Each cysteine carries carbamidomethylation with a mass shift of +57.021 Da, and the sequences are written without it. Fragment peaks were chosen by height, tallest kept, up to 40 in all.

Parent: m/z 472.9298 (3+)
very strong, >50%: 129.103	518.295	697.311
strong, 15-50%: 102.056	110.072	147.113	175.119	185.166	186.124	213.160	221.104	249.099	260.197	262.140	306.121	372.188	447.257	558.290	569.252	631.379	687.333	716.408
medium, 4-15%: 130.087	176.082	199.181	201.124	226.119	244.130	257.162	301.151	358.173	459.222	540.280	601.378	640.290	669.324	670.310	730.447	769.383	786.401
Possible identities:
  KNDTVEVIAGKDK | secure
Formula: C60H105N17O22
Precursor error: +3.9 ppm
Intensity explained: 67%
Bond coverage: 9 of 12
Precursor neutral mass: 1415.768 Da
Residues whose order the peaks leave open: K1-D3, G10-K11
Annotation: E immonium 102.056, y1-H2O 129.103, y1-NH3 130.087, y1 147.113, internal VI-CO 185.166, internal GK 186.124, internal TV 201.124, internal VI 213.160, b2-NH3 226.119, y2-H2O 244.130, internal AGK 257.162, y2 262.140, internal GKD 301.151, b3 358.173, internal AGKD 372.188, y4 447.257, b4 459.222, y5 518.295, b5-H2O 540.280, b5 558.290, y6 631.379, b6-H2O 669.324, b6-NH3 670.310, b6 687.333, y7 730.447, b7 786.401

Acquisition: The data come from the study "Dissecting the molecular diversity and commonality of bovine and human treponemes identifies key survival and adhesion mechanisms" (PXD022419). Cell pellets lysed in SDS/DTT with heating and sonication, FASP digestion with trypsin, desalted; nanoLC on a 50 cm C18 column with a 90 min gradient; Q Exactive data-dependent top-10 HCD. Recorded for this sample: material: cell pellet. The proteins underwent trypsin digestion. For these measurements the instrument was Q Exactive.